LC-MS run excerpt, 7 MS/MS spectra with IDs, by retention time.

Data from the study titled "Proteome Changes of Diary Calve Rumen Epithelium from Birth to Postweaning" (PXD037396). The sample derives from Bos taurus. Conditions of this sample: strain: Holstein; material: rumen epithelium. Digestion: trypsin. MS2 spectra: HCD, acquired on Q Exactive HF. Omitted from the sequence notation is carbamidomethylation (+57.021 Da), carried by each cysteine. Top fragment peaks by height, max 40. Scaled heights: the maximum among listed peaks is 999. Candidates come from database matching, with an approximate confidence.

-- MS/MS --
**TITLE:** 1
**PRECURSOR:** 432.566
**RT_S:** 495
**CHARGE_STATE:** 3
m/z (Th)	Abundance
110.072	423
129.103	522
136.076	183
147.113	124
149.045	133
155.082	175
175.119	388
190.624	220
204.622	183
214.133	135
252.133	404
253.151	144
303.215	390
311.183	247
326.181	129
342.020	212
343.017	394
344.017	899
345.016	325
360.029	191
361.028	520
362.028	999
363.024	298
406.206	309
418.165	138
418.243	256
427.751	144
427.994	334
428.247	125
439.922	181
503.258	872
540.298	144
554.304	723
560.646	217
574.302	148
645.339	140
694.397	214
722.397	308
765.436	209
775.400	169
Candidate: SRPVGGPAAPSSGR (high, 90%)
Theoretical neutral mass: 1294.6742 Da
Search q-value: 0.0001
Order taken from the database: S1-G6, S11-G13
Interpreted peaks: 175.119: y1, 406.206: y4, 503.258: y5, 252.133: y5(2+), 645.339: y7, 554.304: b6, 326.181: b7(2+), 722.397: b8, 214.133: y2-H2O, 694.397: a8

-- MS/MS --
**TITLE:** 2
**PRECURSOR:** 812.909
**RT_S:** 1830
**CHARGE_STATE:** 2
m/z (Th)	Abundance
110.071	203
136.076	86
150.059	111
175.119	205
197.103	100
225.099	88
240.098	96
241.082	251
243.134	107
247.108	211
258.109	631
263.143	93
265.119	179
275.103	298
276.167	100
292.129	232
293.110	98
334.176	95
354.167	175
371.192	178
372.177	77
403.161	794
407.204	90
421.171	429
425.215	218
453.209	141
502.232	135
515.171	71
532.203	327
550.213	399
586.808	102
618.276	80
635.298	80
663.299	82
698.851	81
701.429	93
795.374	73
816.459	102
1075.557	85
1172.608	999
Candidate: LDSHPCVDVTAAALR (high, 90%)
Theoretical neutral mass: 1623.8039 Da
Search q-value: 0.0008
Order taken from the database: L1-D2, S3-H4, C6-V7, V9-L14
Interpreted peaks: 175.119: y1, 701.429: y7, 816.459: y8, 1075.557: y10, 1172.608: y11, 586.808: y11(2+), 698.851: y13(2+), 453.209: b4, 425.215: a4, 110.071: imm. H

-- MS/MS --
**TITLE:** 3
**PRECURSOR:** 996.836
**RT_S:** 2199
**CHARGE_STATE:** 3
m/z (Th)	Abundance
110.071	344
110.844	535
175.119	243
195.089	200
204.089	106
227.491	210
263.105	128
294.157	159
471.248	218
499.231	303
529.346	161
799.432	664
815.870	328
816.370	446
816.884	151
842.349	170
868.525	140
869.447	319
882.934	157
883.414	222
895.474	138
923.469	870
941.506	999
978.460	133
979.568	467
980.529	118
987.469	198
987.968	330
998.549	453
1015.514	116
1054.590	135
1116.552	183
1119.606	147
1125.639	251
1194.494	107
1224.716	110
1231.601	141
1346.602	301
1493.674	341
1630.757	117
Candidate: DAQGRPQAVPVTGDENEVAIPSLEPDRK (high, 90%)
Theoretical neutral mass: 2987.4948 Da
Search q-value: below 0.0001
Order taken from the database: D1-V9, P10-V11, T12-E17, P21-S22, L23-K28
Interpreted peaks: 941.506: y8, 471.248: y8(2+), 1054.590: y9, 1125.639: y10, 1224.716: y11, 923.469: b9, 1119.606: b11, 1116.552: b22(2+), 1015.514: b20-H2O(2+), 895.474: a9
Apparently also in the isolation window: DFVHFDDTSEPPTETVR, 2+, precursor 996.45. Ions: 175.119: y1, 263.105: b2, 499.231: b4, 799.432: y7, 1346.602: y12, 1493.674: y13

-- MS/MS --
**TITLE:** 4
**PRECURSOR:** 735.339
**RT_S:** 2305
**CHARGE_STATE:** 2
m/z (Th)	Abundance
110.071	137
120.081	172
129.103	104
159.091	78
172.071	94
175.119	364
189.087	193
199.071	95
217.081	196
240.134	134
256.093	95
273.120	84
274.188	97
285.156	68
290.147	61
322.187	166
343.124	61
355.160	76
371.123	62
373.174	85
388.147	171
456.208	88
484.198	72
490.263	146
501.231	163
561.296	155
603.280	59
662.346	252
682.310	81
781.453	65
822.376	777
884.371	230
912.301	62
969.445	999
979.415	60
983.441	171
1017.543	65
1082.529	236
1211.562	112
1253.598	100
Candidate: DTGNLFCTASIDR (very high, 99%)
Theoretical neutral mass: 1468.6616 Da
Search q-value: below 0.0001
Order taken from the database: D1-T2, G3-N4, S10-I11
Interpreted peaks: 175.119: y1, 290.147: y2, 490.263: y4, 561.296: y5, 662.346: y6, 822.376: y7, 969.445: y8, 1082.529: y9, 1253.598: y11, 217.081: b2, 388.147: b4, 501.231: b5, 273.120: y2-NH3, 199.071: b2-H2O, 256.093: b3-H2O, 371.123: b4-NH3, 484.198: b5-NH3, 189.087: a2, 172.071: internal-GN, 285.156: internal-GNL, 120.081: imm. F

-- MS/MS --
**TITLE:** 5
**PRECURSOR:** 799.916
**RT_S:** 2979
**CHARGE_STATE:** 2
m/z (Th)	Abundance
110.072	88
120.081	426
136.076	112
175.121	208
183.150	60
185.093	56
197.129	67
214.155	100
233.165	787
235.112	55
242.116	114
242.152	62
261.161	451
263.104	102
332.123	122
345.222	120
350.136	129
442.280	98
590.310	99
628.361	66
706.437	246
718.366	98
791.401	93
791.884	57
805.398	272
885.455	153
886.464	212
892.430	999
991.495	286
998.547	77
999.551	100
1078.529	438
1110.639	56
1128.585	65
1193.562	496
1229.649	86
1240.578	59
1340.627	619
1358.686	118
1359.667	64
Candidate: QLETELGAEWPGLR (very high, 99%)
Theoretical neutral mass: 1597.8100 Da
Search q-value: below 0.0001
Order taken from the database: Q1-L2, E3-E5, G7-E9, G12-L13
Interpreted peaks: 175.121: y1, 345.222: y3, 442.280: y4, 628.361: y5, 885.455: y8, 998.547: y9, 242.152: b2, 214.155: a2, 791.401: precursor-NH3(2+)
Apparently also in the isolation window: FLFDSVSSQNMGLR, 2+, precursor 800.89. Ions: 261.161: b2, 590.310: y5, 718.366: y6, 805.398: y7, 892.430: y8, 1193.562: y11, 1340.627: y12

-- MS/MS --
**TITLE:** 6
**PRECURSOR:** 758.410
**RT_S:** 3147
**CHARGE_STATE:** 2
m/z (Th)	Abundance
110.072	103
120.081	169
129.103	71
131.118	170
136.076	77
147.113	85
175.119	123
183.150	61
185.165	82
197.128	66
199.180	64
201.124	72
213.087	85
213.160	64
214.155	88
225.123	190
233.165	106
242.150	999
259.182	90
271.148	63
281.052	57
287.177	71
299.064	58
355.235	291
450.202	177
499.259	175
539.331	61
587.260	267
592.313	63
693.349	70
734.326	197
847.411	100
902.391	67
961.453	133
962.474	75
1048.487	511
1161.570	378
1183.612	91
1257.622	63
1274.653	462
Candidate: LQLLSNLFHGMDK (high, 90%)
Theoretical neutral mass: 1514.7915 Da
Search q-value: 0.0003
Order taken from the database: L1-Q2, G10-D12
Interpreted peaks: 147.113: y1, 450.202: y4, 587.260: y5, 734.326: y6, 847.411: y7, 961.453: y8, 1048.487: y9, 1161.570: y10, 1274.653: y11, 242.150: b2, 355.235: b3, 129.103: y1-H2O, 1257.622: y11-NH3, 693.349: y12-NH3(2+), 225.123: b2-NH3, 214.155: a2, 201.124: internal-LS, 110.072: imm. H, 120.081: imm. F

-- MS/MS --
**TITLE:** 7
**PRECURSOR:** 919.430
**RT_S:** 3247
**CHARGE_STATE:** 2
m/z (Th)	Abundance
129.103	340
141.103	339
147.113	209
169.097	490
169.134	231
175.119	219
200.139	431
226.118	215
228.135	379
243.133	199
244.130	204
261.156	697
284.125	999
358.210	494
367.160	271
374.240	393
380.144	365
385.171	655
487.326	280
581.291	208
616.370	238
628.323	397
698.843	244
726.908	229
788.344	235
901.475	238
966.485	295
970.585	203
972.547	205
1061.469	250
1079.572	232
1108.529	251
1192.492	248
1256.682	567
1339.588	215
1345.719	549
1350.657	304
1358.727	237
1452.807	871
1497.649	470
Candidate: NLIGTFMCICPPGMAR (very high, 99%)
Theoretical neutral mass: 1836.8507 Da
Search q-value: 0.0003
Order taken from the database: N1-L2, G4-T5, F6-M7, C8-C10, P11-A15
Interpreted peaks: 175.119: y1, 628.323: y6, 1061.469: y9, 1339.588: y11, 1497.649: y13, 228.135: b2, 200.139: a2